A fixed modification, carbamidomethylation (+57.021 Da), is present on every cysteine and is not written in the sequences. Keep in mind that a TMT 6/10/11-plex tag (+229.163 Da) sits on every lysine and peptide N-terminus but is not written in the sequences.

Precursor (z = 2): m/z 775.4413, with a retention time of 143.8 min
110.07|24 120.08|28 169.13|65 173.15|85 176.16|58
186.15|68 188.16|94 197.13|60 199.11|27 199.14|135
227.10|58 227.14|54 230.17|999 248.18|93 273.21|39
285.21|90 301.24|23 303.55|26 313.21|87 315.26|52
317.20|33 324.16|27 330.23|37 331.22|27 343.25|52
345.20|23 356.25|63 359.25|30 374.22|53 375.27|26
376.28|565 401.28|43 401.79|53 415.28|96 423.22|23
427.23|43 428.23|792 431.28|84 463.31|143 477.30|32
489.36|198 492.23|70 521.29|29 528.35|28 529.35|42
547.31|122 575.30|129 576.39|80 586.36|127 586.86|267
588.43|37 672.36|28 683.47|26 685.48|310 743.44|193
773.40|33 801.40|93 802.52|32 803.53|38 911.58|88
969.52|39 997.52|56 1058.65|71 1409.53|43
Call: M[Oxidation]DFPEPVIK [0.99]
Molecular formula: C66[13C]8H118N12[15N]2O19S
Error: +3.4 ppm
Matched intensity: 57%
Bond coverage: 6 of 8
Protein: Tr-type G domain-containing protein (EHUX00137_LOCUS10795, A0A7S3RYX1)
Residues: 478-486
Order not fixed by the main ion series: M1-D2, P4-E5
Annotated peaks:
- immonium F, 120.08
- tag ion, 230.17
- int(PEP), 324.16
- y1-NH3, 359.25
- y1, 376.28
- int(PEPV), 423.22
- b2-CH4SO, 428.23
- y2, 489.36
- b2, 492.23
- b3-CH4SO, 575.30
- y3, 588.43
- b4-CH4SO, 672.36
- y4, 685.48
- parent-CH4SO++, 743.44
- b5-CH4SO, 801.40
- y6, 911.58
- b7-CH4SO, 997.52
- y7, 1058.65

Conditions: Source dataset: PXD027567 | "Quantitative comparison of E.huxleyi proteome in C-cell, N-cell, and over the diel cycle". The specimen is from Emiliania huxleyi. The protease used was trypsin. MS2 spectra: HCD, acquired on Q Exactive HF.